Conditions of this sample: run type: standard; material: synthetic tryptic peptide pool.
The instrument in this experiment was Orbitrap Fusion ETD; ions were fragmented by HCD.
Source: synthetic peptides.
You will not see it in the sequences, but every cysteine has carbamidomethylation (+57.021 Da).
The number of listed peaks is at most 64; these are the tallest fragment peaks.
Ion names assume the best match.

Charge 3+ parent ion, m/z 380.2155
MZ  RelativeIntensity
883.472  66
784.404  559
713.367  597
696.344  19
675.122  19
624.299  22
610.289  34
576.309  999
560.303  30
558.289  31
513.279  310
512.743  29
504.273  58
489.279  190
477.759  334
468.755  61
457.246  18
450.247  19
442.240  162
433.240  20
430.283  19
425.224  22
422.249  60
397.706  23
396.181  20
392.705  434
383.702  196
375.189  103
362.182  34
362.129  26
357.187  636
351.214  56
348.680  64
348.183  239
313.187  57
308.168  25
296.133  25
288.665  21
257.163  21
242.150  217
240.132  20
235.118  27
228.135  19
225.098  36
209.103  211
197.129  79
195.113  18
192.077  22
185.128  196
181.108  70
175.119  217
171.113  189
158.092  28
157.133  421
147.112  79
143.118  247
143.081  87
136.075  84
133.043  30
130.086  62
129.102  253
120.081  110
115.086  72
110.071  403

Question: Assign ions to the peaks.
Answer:
  175.119 y1 +R
  489.279 y4 +SQV
  576.309 y5 +S
  713.367 y6 +H
  357.187 y6++
  784.404 y7 +A
  392.705 y7++
  883.472 y8 +V
  442.240 y8++
  477.759 y9++ +A
  185.128 b2 +AI
  158.092 y1-NH3
  257.163 y2-NH3
  696.344 y6-NH3
  348.183 y6-H2O++
  383.702 y7-H2O++
  468.755 y9-H2O++
  157.133 a2
  143.118 internal-AV-CO
  171.113 internal-AV
  181.108 internal-AH-CO
  209.103 internal-AH
  225.098 internal-HS
  228.135 internal-QV
  242.150 internal-AVA
  296.133 internal-AHS
  308.168 internal-VAH
  110.071 immonium H
  348.680 y6-H2O++ M+1

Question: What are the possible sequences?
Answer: AIAVAHSSQVR (secure)

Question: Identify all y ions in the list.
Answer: y1, y4, y5, y6, y7, y8 and y9.

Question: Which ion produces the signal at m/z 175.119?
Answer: m/z 175.119 is y1: the last residue (R), charge 1+.